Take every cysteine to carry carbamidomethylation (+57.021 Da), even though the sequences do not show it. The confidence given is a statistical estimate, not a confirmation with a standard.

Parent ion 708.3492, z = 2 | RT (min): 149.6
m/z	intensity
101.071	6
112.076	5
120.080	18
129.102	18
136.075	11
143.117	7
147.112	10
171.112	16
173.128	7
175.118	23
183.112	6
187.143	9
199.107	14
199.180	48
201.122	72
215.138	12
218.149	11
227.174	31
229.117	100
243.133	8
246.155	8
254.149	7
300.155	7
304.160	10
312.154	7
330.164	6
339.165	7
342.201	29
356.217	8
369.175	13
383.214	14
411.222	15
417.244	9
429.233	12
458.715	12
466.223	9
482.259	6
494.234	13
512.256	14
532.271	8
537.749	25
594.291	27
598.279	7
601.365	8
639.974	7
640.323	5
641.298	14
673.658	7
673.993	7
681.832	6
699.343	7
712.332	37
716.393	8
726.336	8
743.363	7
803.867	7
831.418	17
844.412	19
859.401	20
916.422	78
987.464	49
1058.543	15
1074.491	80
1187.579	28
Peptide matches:
1) DLLSAGFAEEHAR | 99%
Modified residues: none
Share of listed intensity explained: 69%
Cleavages seen: 11 of 12
Order taken from the database: D1-L2
Peak identities:
y1 175.118
y2 246.155
y3 383.214
y4 512.256
y5 641.298
y6 712.332
y7 859.401
y8 916.422
y8++ 458.715
y9 987.464
y9++ 494.234
y10 1074.491
y10++ 537.749
y11 1187.579
y11++ 594.291
b2 229.117
b3 342.201
b4 429.233
b4-H2O 411.222
b5-H2O 482.259
a2 201.122
p-H2O++ 699.343
internal LL-CO 199.180
internal LL 227.174
imm. F 120.080

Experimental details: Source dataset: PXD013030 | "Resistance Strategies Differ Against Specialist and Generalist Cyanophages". Conditions of this sample: organism: Synechococcus; treatment: cyanophage infection. Digestion of the proteins employed trypsin. Acquisition: HCD on Q Exactive.